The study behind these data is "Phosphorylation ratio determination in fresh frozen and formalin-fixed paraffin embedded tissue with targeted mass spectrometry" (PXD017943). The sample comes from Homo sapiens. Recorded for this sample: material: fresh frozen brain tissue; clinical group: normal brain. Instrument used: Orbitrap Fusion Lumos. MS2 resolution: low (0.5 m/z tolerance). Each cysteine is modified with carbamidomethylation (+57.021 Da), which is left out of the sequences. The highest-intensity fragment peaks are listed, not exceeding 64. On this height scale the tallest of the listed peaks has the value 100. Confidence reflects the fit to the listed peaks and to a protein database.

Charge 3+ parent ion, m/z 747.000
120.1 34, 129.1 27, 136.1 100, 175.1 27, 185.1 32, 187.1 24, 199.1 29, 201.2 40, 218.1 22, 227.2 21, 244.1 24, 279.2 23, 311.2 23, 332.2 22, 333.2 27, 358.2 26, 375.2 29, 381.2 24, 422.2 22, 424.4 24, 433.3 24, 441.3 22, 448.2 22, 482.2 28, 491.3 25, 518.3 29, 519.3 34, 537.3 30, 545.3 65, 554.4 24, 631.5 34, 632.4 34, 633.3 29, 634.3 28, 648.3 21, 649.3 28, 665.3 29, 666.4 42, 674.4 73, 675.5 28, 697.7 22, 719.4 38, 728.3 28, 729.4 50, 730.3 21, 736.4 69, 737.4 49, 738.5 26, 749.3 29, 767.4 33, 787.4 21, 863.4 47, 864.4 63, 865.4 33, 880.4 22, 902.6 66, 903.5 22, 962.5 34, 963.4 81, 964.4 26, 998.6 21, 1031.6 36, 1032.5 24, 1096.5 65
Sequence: unassigned
Neutral mass: 2237.978 Da